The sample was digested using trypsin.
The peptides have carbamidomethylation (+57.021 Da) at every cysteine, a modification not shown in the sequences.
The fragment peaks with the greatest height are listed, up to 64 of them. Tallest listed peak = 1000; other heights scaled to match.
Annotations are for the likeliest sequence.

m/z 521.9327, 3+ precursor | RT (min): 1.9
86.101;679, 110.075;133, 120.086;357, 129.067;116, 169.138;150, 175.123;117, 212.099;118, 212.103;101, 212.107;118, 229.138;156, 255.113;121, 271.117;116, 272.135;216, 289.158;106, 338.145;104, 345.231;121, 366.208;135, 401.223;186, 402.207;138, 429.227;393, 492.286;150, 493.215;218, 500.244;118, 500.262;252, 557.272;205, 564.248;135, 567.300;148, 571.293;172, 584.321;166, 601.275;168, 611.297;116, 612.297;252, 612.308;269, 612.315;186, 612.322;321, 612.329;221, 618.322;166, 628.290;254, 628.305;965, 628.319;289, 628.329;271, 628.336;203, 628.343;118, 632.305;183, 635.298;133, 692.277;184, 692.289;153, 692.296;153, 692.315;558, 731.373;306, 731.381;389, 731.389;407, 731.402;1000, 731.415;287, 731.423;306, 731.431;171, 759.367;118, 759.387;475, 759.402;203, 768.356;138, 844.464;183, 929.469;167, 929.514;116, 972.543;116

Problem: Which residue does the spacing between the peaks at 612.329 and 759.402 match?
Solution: The two peaks differ by 147.073; this matches phenylalanine (F), residue mass 147.068.

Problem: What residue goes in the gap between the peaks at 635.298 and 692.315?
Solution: Observed difference: 57.017. Matching residue: glycine (G). Residue mass: 57.021.

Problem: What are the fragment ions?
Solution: a6 (731.402); y7 (692.315); y4-CH4SO (429.227); y7-CH4SO (628.319); y5-CH4SO (500.262); b5 (612.329); y4 (493.215); y2-NH3 (272.135); b6 (759.402); b3 (401.223); y6-CH4SO (571.293); y5 (564.248); y6 (635.298); y1 (175.123); b8 (929.514); y2 (289.158); y7-NH3(2+) (338.145)

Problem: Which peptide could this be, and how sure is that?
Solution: LMRPNFIGAAGM(+15.99)NR [99%]

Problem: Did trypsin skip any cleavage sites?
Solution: No, none.

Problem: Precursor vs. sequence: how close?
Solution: Referenced to the computed m/z of 521.9343, the error is -3.0 ppm.

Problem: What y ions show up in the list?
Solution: y1, y2, y4, y5, y6 and y7.

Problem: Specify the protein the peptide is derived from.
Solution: Fumarate reductase iron-sulfur subunit (frdB, O06914, Helicobacter pylori), residues 168 to 181.